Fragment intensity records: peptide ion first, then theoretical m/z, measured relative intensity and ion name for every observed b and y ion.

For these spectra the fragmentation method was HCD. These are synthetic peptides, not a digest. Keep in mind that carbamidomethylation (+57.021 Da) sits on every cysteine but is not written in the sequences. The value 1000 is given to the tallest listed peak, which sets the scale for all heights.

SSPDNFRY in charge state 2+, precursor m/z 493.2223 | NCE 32
175.071, 180 <b2>
182.081, 110 <y1>
338.182, 50 <y2>
406.190, 1000 <y6^2>
449.706, 20 <y7^2>
485.251, 90 <y3>
599.294, 580 <y4>
714.321, 910 <y5>
811.373, 780 <y6>

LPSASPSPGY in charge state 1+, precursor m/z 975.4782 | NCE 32
182.081, 20 <y1>
211.144, 50 <b2>
239.103, 20 <y2>
298.176, 40 <b3>
336.155, 1000 <y3>
369.213, 60 <b4>
423.187, 130 <y4>
456.245, 190 <b5>
520.240, 300 <y5>
553.298, 30 <b6>
607.272, 100 <y6>
640.330, 150 <b7>
794.404, 30 <b9>
862.394, 80 <y9>

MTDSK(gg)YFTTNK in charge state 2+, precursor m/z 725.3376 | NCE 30
147.113, 200 <y1>
233.095, 340 <b2>
261.156, 390 <y2>
348.122, 170 <b3>
362.203, 410 <y3>
435.154, 60 <b4>
463.251, 610 <y4>
508.264, 80 <y7^2>
551.780, 220 <y8^2>
609.293, 140 <y9^2>
610.320, 580 <y5>
659.817, 430 <y10^2>
677.292, 90 <b5>
773.383, 1000 <y6>
840.356, 130 <b6>
987.424, 130 <b7>
1015.521, 280 <y7>
1088.472, 50 <b8>
1102.553, 380 <y8>
1217.580, 610 <y9>
1318.627, 190 <y10>

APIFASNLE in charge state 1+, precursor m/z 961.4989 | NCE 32
169.097, 370 <b2>
261.145, 100 <y2>
282.181, 580 <b3>
429.250, 1000 <b4>
500.287, 400 <b5>
533.257, 250 <y5>
587.319, 110 <b6>
680.325, 80 <y6>
701.362, 190 <b7>
814.446, 150 <b8>

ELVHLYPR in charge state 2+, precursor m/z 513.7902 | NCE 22
175.119, 30 <y1>
243.134, 340 <b2>
272.172, 220 <y2>
342.202, 110 <b3>
343.193, 1000 <y5^2>
392.727, 750 <y6^2>
435.235, 490 <y3>
449.269, 170 <y7^2>
479.261, 260 <b4>
548.319, 540 <y4>
592.345, 220 <b5>
685.378, 550 <y5>
755.409, 80 <b6>
784.446, 190 <y6>

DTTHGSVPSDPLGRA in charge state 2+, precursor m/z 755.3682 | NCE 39
217.082, 20 <b2>
303.178, 20 <y3>
455.188, 60 <b4>
512.210, 70 <b5>
513.314, 1000 <y5>
596.807, 20 <y12^2>
599.242, 90 <b6>
698.310, 20 <b7>
715.373, 10 <y7>
812.426, 200 <y8>
911.495, 30 <y9>
998.527, 50 <y10>
1055.548, 150 <y11>
1192.607, 20 <y12>

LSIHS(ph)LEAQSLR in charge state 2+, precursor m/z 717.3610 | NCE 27
175.119, 90 <y1>
201.123, 40 <b2>
288.203, 40 <y2>
366.178, 20 <b6^2>
375.235, 150 <y3>
451.266, 270 <b4>
503.294, 90 <y4>
560.761, 1000 <y9^2>
574.331, 270 <y5>
617.303, 410 <y10^2>
660.819, 280 <y11^2>
703.373, 280 <y6>
731.349, 40 <b6>
816.457, 150 <y7>
860.391, 130 <b7>
931.428, 40 <b8>
983.456, 380 <y8>
1059.487, 60 <b9>
1120.515, 90 <y9>
1259.603, 20 <b11>

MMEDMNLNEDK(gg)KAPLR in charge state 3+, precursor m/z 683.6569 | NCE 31
175.119, 140 <y1>
263.088, 270 <b2>
288.203, 30 <y2>
385.256, 390 <y3>
392.131, 60 <b3>
413.767, 80 <y6^2>
456.293, 320 <y4>
471.280, 50 <y7^2>
507.158, 50 <b4>
535.801, 40 <y8^2>
584.388, 130 <y5>
592.823, 180 <y9^2>
649.365, 190 <y10^2>
706.386, 310 <y11^2>
771.906, 330 <y12^2>
826.526, 90 <y6>
829.420, 460 <y13^2>
893.941, 1000 <y14^2>
959.461, 480 <y15^2>
1070.595, 120 <y8>
1184.638, 190 <y9>
1297.722, 50 <y10>

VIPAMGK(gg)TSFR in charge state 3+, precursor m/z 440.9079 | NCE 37
175.119, 300 <y1>
213.160, 210 <b2>
322.187, 140 <y2>
376.706, 40 <y5^2>
405.217, 30 <y6^2>
409.219, 380 <y3>
470.737, 40 <y7^2>
510.267, 650 <y4>
554.782, 70 <y9^2>
752.405, 280 <y5>
809.426, 840 <y6>
940.467, 1000 <y7>
1011.504, 830 <y8>

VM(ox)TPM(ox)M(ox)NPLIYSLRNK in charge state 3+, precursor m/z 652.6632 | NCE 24
147.113, 83 <y1>
247.111, 667 <b2>
348.159, 417 <b3>
780.436, 250 <y6>
804.915, 917 <y13^2>
853.325, 83 <b7>
855.439, 1000 <y14^2>
893.520, 167 <y7>

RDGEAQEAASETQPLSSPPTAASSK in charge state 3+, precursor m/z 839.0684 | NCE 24
234.145, 30 <y2>
321.177, 80 <y3>
379.706, 100 <y8^2>
392.214, 40 <y4>
393.672, 40 <b7^2>
423.222, 20 <y9^2>
429.191, 110 <b8^2>
458.199, 30 <b4>
463.251, 20 <y5>
464.710, 150 <b9^2>
508.226, 80 <b10^2>
529.237, 40 <b5>
571.806, 900 <y12^2>
572.747, 90 <b11^2>
623.271, 240 <b12^2>
635.836, 40 <y13^2>
657.295, 80 <b6>
661.352, 40 <y7>
686.359, 20 <y14^2>
687.300, 230 <b13^2>
735.826, 110 <b14^2>
750.881, 20 <y15^2>
758.404, 600 <y8>
786.338, 100 <b7>
792.368, 160 <b15^2>
794.397, 10 <y16^2>
835.884, 50 <b16^2>
845.436, 310 <y9>
857.375, 150 <b8>
879.400, 30 <b17^2>
928.412, 300 <b9>
932.468, 370 <y10>
1015.444, 100 <b10>
1045.552, 80 <y11>
1142.605, 1000 <y12>
1144.487, 170 <b11>
1245.534, 100 <b12>
1270.664, 30 <y13>
1371.711, 30 <y14>
1373.593, 420 <b13>
1757.794, 20 <b17>